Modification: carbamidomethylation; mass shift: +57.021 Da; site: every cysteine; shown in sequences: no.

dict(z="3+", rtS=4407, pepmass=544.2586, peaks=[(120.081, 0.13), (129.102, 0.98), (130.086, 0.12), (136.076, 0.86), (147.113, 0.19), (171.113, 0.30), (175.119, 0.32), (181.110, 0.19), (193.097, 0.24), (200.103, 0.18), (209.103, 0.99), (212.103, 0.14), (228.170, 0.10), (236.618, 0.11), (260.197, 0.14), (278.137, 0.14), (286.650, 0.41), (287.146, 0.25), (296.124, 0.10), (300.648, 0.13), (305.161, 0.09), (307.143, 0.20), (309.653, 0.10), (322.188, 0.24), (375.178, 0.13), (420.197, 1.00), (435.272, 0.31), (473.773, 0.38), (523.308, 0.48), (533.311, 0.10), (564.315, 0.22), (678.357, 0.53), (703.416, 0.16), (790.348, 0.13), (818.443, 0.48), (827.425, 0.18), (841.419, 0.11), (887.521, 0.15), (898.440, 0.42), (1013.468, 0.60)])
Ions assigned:
175.119 → y1 +R
322.188 → y2 +F
435.272 → y3 +I
564.315 → y4 +E
678.357 → y5 +N
841.419 → y6 +Y
898.440 → y7 +G
1013.468 → y8 +D
209.103 → b2 +HA
420.197 → b4 +PN
309.653 → b6(2+) +PT
790.348 → b8 +DG
305.161 → y2-NH3
300.648 → b6-H2O(2+)
181.110 → a2
212.103 → int PN
120.081 → Imm-F
136.076 → Imm-Y
Assignment: HAPNPTDGYNEIFR
ID confidence: 99%
PTMs: none | Chemical formula: C72H103N21O23 | Monoisotopic mass: 1629.7536 Da | Mass error: +0.2 ppm | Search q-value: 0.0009 | Source protein: Uncharacterized protein (NEMVEDRAFT_v1g243058, A7S5T2) | Position in protein: 183-196 | Observed mass: 1629.754 Da | Cleavage: one end was not made by the enzyme | Stretches of unproven order: H1-A2, P3-N4, P5-T6

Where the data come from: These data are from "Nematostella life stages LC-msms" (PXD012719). Organism: Nematostella vectensis. Protease for the digest: trypsin. Instrument: Q Exactive; fragmentation: HCD.